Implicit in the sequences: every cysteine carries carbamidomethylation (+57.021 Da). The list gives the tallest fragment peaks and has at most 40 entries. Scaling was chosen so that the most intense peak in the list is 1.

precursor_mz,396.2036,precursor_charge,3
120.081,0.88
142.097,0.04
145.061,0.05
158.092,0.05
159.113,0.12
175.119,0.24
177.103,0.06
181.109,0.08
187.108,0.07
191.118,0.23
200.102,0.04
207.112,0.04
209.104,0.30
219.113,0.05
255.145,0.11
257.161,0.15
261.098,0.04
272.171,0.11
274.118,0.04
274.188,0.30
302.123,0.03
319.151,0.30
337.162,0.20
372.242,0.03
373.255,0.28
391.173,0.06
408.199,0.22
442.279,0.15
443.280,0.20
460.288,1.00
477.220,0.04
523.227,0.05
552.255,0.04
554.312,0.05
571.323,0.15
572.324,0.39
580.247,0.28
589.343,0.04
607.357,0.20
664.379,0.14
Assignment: HAQAN(deam)GFSVVR
Conf.: 0.98
Calculated mass: 1185.5891 Da
Error: -0.1 ppm
Matched intensity: 76%
Backbone bonds with an ion: 9 of 10
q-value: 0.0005
Source protein: Methionine aminopeptidase (LOC113500545, A0A7E5W902)
Residues whose order the peaks leave open: H1-A2
Assigned peaks:
120.081,0.88 "immonium F"
142.097,0.04 "unknown"
145.061,0.05 "unknown"
158.092,0.05 "y1-NH3"
159.113,0.12 "internal-SV-CO"
175.119,0.24 "y1"
177.103,0.06 "unknown"
181.109,0.08 "a2"
187.108,0.07 "internal-SV"
191.118,0.23 "unknown"
200.102,0.04 "internal-AQ"
207.112,0.04 "unknown"
209.104,0.30 "b2"
219.113,0.05 "unknown"
255.145,0.11 "unknown"
257.161,0.15 "y2-NH3"
261.098,0.04 "unknown"
272.171,0.11 "unknown"
274.118,0.04 "unknown"
274.188,0.30 "y2"
302.123,0.03 "unknown"
319.151,0.30 "b3-H2O"
337.162,0.20 "b3"
372.242,0.03 "unknown"
373.255,0.28 "y3"
391.173,0.06 "b4-NH3"
408.199,0.22 "b4"
442.279,0.15 "y4-H2O"
443.280,0.20 "unknown"
460.288,1.00 "y4"
477.220,0.04 "unknown"
523.227,0.05 "b5"
552.255,0.04 "a6"
554.312,0.05 "unknown"
571.323,0.15 "unknown"
572.324,0.39 "unknown"
580.247,0.28 "b6"
589.343,0.04 "y5-H2O"
607.357,0.20 "y5"
664.379,0.14 "y6"

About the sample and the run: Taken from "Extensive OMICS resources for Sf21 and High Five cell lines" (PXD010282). Organisms in this study: Spodoptera frugiperda and Trichoplusia ni. Conditions of this sample: strain: High Five; material: cells; extract: tryptic peptides, high pH reversed-phase prefractionated; method: MaxQuant Andromeda peak list, HCD FTMS. Proteolysis: trypsin. Peaks come from MaxQuant's processed lists, in which most multiply charged fragments are given as 1+.